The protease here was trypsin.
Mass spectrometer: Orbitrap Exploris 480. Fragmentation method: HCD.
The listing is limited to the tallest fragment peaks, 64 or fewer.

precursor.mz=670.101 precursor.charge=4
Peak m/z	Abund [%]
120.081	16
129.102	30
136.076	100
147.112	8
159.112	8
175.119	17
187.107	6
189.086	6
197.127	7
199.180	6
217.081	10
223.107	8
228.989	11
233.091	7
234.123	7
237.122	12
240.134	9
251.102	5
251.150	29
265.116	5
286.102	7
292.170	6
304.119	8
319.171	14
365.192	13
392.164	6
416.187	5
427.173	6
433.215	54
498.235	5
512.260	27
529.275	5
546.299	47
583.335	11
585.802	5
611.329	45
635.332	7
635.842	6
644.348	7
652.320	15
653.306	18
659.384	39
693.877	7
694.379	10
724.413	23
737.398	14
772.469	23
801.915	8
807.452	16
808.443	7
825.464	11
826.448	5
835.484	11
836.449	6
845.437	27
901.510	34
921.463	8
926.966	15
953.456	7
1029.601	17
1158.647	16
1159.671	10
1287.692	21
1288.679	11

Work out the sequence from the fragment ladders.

The 4+ precursor at m/z 670.101 corresponds to a neutral mass of 2676.375 Da.

y series from the C-terminal end, starting value H2O + H+ (19.018):
y1 175.119: +156.101 = R
y3 319.171: +144.052 = a gap consistent with G + S
y4 433.215: +114.044 = N
y5 546.299: +113.084 = L/I
y6 659.384: +113.085 = L/I
y7 772.469: +113.085 = L/I
y8 901.510: +129.041 = E
y9 1029.601: +128.091 = K
y10 1158.647: +129.046 = E
y11 1287.692: +129.045 = E
End of the y ladder to MH+: 1389.69 = a stretch that the mass alone does not identify

Reading the b ions from the N-terminus, with a proton (1.007) as the start:
b2 251.150: +250.143 = a gap consistent with H + L/I
b3 365.192: +114.042 = N
b4 512.260: +147.068 = F
b5 611.329: +99.069 = V
b6 724.413: +113.084 = L/I
b7 825.464: +101.051 = T

Between the cleavages of b 825.464 and y 1287.692, by the precursor mass: 565.23 = a stretch that the mass alone does not identify

Sequence with mass gaps: [250.143]NFVLT[565.23]EEKELLLN[144.052]R. L = Leu or Ile.

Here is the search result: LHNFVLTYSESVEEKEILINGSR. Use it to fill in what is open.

LH weighs 250.143, for the gap of 250.143.
YSESV weighs 565.238, for the gap of 565.23.
GS weighs 144.053, for the gap of 144.052.
The peptide's calculated mass is 2676.376 Da.

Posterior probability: 99%
Annotated peaks:
120.081	Imm-F
136.076	Imm-Y
159.112	SV-CO internal
175.119	y1
187.107	SV internal
189.086	SE-CO internal
217.081	SE internal
223.107	YS-CO internal
233.091	YS-H2O internal
237.122	TY-CO internal
251.102	YS internal
251.150	b2
265.116	TY internal
319.171	y3
365.192	b3
416.187	y4-NH3
433.215	y4
512.260	b4
529.275	y5-NH3
546.299	y5
583.335	a5
611.329	b5
635.842	y11-NH3(2+)
644.348	y11(2+)
659.384	y6
693.877	y12(2+)
694.379	y12(2+) iso1
724.413	b6
737.398	y13(2+)
772.469	y7
801.915	y14(2+)
807.452	b7-H2O
808.443	b7-NH3
825.464	b7
845.437	y15(2+)
901.510	y8
926.966	y16(2+)
953.456	b16(2+)
1029.601	y9
1158.647	y10
1287.692	y11